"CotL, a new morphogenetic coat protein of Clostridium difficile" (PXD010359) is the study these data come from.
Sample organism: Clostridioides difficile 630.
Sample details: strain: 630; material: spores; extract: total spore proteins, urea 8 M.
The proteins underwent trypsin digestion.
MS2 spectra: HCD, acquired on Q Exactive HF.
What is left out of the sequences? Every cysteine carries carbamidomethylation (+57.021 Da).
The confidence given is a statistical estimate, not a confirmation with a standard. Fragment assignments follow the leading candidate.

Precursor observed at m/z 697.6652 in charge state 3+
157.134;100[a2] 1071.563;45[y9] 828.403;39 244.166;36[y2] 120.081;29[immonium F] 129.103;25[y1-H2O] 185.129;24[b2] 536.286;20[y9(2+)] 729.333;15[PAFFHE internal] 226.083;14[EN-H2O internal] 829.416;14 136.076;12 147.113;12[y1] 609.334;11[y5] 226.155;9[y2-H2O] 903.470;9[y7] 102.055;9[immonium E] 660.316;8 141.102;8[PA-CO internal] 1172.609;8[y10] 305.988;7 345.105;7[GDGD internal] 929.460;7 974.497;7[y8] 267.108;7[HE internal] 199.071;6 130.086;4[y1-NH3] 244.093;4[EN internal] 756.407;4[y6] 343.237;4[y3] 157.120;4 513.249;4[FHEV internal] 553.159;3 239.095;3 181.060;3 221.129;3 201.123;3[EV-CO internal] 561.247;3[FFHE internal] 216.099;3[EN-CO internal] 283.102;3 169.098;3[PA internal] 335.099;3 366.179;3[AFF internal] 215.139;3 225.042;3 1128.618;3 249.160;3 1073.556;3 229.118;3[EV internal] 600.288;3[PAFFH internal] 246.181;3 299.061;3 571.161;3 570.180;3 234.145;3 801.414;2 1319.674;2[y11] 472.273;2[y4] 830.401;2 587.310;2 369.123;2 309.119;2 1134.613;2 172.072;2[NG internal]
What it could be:
1) AIENGDGDFTPAFFHEVPK | 99%
Elemental formula: C96H135N23O30
Calculated monoisotopic mass: 2089.9745 Da
Measured neutral mass: 2089.974 Da